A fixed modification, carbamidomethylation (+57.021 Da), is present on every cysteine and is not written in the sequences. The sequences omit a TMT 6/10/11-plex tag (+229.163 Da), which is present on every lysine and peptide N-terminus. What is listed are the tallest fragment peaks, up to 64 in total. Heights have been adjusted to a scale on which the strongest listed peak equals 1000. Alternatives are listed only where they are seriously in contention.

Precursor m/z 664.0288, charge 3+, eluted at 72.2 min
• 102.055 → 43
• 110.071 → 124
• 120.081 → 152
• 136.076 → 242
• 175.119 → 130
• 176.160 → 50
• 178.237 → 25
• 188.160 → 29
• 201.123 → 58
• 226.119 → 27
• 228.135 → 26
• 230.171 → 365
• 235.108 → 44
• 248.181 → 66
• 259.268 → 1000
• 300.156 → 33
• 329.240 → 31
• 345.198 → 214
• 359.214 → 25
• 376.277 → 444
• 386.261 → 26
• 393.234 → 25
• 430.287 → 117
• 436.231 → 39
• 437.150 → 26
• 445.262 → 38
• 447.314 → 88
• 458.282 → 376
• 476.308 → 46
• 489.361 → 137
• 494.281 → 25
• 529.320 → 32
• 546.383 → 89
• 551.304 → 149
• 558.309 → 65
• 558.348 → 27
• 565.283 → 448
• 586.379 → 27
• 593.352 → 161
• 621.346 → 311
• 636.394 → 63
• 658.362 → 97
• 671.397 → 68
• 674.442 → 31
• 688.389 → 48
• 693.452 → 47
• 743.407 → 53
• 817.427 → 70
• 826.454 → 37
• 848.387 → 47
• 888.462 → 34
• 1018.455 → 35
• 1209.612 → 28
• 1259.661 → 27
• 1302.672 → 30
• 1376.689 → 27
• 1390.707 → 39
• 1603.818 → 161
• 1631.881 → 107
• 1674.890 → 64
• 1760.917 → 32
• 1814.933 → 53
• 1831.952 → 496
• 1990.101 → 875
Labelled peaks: -
Candidate sequences: unidentified

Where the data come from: Organism of origin: Bacillus subtilis PY79. Sample conditions: strain: PY79; material: mature spores; extract: high pH reversed-phase peptide fraction; fraction: 2. Digest: trypsin. The data come from Orbitrap Fusion.